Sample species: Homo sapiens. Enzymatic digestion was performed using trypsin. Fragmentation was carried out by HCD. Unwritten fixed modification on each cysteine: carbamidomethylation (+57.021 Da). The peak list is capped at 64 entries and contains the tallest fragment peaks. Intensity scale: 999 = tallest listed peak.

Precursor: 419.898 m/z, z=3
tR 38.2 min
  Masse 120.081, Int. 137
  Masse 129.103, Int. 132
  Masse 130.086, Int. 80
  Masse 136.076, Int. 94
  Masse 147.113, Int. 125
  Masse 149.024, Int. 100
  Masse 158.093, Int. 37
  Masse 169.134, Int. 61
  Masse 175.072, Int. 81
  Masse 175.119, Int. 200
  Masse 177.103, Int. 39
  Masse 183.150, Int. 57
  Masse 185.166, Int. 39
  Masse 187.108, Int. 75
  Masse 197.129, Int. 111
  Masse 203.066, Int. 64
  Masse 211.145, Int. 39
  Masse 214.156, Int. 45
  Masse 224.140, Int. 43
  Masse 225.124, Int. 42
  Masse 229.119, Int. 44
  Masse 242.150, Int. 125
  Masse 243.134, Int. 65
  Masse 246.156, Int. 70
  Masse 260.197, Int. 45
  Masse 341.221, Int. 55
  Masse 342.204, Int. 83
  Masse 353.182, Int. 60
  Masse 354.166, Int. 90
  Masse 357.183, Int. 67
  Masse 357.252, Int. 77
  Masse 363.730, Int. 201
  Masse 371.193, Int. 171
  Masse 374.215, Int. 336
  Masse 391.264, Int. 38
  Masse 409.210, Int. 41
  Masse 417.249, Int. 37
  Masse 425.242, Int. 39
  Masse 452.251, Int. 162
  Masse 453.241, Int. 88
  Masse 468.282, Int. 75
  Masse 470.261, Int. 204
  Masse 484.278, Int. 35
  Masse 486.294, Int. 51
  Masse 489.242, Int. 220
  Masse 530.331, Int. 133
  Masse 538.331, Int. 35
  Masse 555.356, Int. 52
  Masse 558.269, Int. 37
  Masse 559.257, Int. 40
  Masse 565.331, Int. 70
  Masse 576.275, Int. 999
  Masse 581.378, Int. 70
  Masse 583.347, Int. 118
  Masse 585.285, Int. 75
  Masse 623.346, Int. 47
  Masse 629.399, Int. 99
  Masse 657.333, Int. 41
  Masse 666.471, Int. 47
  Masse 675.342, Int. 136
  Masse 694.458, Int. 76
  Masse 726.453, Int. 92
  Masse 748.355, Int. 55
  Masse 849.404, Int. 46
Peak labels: y1+ 175.119 | y2+ 246.156 | y3+ 374.215 | y4+ 489.242 | y5+ 576.275 | y6+ 675.342 | b2+ 242.150 | b3+ 371.193 | b4+ 470.261 | b5+ 583.347 | y1-NH3+ 158.093 | y5-H2O+ 558.269 | y6-H2O+ 657.333 | b2-H2O+ 224.140 | b2-NH3+ 225.124 | b3-H2O+ 353.182 | b3-NH3+ 354.166 | b4-H2O+ 452.251 | b5-H2O+ 565.331 | a2+ 214.156 | int SD-CO 175.072 | int VS 187.108 | int SD 203.066 | int EV 229.119 | int LE 243.134 | int LEV 342.204
Interpretation: QLEVLVSDQAR (prob. 0.99)
Modifications: none | Elemental formula: C53H92N16O19 | Explained intensity: 57% | Backbone bonds with an ion: 9 of 10 | Taxon: Homo sapiens | Order taken from the database: Q1-L2